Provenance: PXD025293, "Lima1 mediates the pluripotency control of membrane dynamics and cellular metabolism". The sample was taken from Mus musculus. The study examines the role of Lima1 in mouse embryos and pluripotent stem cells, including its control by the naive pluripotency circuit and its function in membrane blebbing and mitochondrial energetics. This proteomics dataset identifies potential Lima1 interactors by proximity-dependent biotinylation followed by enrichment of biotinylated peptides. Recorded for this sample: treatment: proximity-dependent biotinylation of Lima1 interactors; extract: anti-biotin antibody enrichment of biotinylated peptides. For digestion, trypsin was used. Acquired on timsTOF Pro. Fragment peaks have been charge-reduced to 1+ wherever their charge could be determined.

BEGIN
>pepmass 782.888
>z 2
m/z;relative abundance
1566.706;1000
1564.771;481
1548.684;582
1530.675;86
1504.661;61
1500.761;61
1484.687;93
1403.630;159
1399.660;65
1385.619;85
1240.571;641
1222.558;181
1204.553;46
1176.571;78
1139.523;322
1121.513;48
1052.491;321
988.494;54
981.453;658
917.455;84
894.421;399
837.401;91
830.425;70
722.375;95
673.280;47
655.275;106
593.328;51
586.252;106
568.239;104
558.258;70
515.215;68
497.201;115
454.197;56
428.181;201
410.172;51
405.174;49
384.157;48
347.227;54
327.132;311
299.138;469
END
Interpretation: THNTLYTPEM[Oxidation]LTK (prob. 0.60); alternatively anything else (prob. 0.40)
Measured neutral mass: 1563.761 Da
Fragment matches:
454.197 → b4
1204.553 → b10
981.453 → y8-17
1564.771 → precursor